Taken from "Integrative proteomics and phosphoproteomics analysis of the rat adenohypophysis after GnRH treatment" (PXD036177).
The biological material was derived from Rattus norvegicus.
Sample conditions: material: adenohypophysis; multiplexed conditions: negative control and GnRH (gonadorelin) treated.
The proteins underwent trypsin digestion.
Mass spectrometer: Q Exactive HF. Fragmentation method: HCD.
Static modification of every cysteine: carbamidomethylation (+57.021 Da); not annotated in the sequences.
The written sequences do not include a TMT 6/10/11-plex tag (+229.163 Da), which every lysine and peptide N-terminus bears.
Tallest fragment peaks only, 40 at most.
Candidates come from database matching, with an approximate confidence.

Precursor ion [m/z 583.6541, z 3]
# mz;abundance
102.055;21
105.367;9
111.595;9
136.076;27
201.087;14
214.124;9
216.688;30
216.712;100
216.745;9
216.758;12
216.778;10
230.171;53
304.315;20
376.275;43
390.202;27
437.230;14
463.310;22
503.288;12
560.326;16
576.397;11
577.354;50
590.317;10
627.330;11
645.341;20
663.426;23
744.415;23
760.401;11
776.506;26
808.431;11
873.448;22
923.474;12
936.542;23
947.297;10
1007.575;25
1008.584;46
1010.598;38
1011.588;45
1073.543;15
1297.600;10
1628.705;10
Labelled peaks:
ion	m/z
y1 +K	376.275
y2 +S	463.310
y3 +N	577.354
b4	645.341
b5 +V	744.415
b6 +E	873.448
b8 +AE	1073.543
y3-NH3	560.326
b4-H2O	627.330
immonium E	102.055
tag ion	230.171
ID: VDNSVEAEVNSK [0.99]
Chemical formula: C68[13C]8H127N17[15N]2O27; Calculated mass: 1747.9358 Da; Error: +2.7 ppm; Matched intensity: 33%; Observed mass: 1747.940 Da